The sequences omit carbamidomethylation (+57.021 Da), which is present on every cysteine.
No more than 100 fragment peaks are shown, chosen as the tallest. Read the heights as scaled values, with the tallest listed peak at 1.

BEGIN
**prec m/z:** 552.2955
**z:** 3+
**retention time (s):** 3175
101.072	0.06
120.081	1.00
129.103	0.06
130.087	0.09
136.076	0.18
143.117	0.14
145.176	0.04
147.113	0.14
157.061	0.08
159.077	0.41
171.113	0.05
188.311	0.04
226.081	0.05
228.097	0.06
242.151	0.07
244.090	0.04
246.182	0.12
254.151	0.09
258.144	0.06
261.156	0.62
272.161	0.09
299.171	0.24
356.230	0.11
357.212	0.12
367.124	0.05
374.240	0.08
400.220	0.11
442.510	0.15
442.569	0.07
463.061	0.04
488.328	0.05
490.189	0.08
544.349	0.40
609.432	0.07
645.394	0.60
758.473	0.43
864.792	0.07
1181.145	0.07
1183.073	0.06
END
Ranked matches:
- SASSSSGSFVITGIQVK [0.90]
Formula: C71H119N19O26; Calculated monoisotopic mass: 1653.8574 Da; Precursor mass error: +4.4 ppm; Share of listed intensity explained: 71%; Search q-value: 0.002; Observed mass: 1653.865 Da
Identified fragments:
ion	m/z
y1	147.113
y2	246.182
y3	374.240
y5	544.349
y6	645.394
y7	758.473
b2	159.077
y1-H2O	129.103
y1-NH3	130.087
y3-H2O	356.230
y3-NH3	357.212
b3-H2O	228.097
internal GI-CO	143.117
internal GI	171.113
internal IQ	242.151
internal ITG-H2O	254.151
internal ITG	272.161
internal GIQ	299.171
internal TGIQ	400.220
Imm-Q	101.072
Imm-F	120.081

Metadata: Sample conditions: material: cell pellet. Digestion enzyme: trypsin. What were the spectra measured on? Q Exactive.